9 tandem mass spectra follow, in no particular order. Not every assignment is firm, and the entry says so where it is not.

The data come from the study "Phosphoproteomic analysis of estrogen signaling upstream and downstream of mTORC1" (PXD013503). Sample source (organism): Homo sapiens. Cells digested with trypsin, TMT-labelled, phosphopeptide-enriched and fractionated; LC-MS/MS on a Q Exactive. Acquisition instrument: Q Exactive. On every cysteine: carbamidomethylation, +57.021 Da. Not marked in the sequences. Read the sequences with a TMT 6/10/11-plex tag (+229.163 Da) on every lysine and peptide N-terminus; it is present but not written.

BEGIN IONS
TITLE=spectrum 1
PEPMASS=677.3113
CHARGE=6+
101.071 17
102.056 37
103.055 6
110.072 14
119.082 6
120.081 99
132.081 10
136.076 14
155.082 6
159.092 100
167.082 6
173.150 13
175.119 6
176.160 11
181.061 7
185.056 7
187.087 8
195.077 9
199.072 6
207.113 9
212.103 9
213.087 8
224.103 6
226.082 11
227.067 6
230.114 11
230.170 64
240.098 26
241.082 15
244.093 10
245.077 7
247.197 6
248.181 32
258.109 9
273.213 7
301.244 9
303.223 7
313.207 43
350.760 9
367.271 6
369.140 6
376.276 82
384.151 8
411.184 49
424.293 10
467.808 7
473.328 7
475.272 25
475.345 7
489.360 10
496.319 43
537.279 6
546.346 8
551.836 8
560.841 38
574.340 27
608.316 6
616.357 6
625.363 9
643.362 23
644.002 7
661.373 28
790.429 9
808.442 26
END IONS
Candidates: no peptide assigned
Precursor neutral mass: 4057.824 Da

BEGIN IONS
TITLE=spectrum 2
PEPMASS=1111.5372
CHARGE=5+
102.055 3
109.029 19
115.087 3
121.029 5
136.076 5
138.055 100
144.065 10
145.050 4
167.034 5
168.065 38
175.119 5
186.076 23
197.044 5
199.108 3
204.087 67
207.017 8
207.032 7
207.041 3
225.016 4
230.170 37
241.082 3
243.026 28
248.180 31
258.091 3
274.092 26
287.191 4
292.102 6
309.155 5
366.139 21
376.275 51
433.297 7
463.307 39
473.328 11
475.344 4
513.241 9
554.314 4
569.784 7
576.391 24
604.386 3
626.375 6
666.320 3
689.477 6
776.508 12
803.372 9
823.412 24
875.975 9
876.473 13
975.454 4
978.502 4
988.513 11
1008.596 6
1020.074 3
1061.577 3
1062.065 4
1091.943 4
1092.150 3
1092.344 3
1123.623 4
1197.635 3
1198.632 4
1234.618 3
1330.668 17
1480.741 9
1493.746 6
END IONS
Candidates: no peptide assigned
Precursor neutral mass: 5552.650 Da

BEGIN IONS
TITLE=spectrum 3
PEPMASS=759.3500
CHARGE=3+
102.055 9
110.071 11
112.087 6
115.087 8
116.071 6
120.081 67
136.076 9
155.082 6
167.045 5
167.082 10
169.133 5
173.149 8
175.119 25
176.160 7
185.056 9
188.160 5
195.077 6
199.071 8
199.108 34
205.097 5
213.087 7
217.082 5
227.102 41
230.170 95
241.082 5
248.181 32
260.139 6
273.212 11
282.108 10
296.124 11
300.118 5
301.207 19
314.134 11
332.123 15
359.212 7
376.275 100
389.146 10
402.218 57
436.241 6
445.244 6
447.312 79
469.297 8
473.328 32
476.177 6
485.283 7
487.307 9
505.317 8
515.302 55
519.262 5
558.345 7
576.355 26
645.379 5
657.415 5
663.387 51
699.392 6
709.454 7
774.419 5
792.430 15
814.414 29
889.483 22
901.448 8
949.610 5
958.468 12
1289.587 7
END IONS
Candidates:
- GDLPSDSGFS[Phospho]DPESEAK (good, 95%)
Mods: phosphorylation on S10
Monoisotopic mass: 2275.0299 Da
Explained intensity: 72%
Bond coverage: 12 of 16
Organism: Homo sapiens
Precursor neutral mass: 2275.028 Da
Explained peaks:
ion	m/z
y1 +K	376.275
y2 +A	447.312
y3 +E	576.355
y4 +S	663.387
y5 +E	792.430
y6 +P	889.483
y6²⁺	445.244
b2 +GD	402.218
b3 +L	515.302
b5 +PS	699.392
b6 +D	814.414
b7 +S	901.448
b8 +G	958.468
y3-H2O	558.345
y4-H2O	645.379
y5-H2O	774.419
y6-H2O²⁺	436.241
b11-H3PO4	1289.587
a3	487.307
internal ES-H2O	199.071
internal PE-CO	199.108
internal GF	205.097
internal DP	213.087
internal ES	217.082
internal PE	227.102
internal PSD-H2O	282.108
internal PES-H2O	296.124
internal PSD	300.118
internal PES	314.134
immonium E	102.055
immonium F	120.081
intact tag	230.170

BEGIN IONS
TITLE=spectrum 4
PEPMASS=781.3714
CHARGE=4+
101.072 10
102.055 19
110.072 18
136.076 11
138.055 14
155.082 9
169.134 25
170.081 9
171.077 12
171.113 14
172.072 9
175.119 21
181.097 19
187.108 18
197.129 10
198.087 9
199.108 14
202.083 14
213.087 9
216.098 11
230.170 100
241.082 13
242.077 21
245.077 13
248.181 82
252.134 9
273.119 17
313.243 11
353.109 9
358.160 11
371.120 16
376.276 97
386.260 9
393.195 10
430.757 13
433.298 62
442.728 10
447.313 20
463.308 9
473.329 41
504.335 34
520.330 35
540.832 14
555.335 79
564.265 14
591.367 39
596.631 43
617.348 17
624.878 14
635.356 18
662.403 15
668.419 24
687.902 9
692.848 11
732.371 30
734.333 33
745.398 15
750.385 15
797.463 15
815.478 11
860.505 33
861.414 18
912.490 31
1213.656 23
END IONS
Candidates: no confident match
Precursor neutral mass: 3121.456 Da

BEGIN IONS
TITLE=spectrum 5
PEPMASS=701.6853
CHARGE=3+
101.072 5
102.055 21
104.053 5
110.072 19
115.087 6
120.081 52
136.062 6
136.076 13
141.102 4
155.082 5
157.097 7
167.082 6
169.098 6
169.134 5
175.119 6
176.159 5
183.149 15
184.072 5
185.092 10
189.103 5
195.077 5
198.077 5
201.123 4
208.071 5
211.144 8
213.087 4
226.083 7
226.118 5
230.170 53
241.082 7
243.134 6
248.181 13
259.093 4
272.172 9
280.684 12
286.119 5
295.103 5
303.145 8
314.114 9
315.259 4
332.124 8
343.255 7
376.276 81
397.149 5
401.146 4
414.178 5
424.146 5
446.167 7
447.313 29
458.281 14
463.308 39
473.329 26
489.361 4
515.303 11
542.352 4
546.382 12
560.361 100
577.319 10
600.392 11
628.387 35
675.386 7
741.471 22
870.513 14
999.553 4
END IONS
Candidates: none found
Precursor neutral mass: 2102.034 Da

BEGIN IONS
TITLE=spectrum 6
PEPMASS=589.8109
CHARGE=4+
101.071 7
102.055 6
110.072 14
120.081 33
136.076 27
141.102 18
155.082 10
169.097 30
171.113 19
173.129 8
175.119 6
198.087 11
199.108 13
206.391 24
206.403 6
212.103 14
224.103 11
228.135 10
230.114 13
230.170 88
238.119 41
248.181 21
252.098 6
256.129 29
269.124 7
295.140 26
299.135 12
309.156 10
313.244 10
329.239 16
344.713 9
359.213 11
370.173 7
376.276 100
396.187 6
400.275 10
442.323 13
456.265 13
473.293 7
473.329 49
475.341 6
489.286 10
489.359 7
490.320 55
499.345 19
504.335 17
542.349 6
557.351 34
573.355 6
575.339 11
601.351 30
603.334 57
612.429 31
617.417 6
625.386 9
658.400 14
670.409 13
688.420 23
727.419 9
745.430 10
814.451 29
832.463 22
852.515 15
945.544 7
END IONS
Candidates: not identified
Precursor neutral mass: 2355.214 Da

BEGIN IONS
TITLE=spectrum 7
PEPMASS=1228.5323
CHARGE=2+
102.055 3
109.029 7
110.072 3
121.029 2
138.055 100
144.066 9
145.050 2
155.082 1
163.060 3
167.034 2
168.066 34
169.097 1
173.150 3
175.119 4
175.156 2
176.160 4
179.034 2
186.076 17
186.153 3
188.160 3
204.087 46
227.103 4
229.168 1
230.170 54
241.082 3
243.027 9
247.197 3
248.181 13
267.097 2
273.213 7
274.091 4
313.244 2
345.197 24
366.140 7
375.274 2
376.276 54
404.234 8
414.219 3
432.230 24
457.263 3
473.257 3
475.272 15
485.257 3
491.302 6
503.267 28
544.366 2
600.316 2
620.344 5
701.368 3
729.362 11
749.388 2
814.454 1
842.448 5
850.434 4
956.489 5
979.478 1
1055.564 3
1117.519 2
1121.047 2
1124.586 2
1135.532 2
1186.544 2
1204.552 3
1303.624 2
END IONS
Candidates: unknown
Precursor neutral mass: 2455.050 Da

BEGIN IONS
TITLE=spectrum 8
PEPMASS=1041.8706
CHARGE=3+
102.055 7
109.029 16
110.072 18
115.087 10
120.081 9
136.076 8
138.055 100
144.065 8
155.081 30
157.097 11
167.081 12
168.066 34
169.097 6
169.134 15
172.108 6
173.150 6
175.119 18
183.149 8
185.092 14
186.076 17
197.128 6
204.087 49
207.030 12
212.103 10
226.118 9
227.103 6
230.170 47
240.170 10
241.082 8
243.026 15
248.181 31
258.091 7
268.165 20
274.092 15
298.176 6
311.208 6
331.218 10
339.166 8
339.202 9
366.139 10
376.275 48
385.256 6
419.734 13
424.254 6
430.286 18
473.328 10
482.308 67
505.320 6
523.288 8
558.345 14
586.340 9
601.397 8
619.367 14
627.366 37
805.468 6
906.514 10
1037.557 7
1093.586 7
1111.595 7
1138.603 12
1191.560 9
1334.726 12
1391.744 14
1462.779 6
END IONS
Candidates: unassigned
Precursor neutral mass: 3122.590 Da

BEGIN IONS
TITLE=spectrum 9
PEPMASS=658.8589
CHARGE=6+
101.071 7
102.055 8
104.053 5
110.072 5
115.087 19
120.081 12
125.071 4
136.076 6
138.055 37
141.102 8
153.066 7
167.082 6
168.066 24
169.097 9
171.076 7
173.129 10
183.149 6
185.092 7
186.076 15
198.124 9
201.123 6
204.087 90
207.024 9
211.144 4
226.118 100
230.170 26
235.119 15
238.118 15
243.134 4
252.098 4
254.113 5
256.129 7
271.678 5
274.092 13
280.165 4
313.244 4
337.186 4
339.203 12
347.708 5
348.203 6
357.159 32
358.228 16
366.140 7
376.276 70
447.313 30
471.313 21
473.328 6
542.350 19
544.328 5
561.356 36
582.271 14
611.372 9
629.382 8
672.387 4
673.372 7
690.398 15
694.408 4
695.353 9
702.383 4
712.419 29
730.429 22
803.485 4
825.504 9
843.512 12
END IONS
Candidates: unidentified
Precursor neutral mass: 3947.110 Da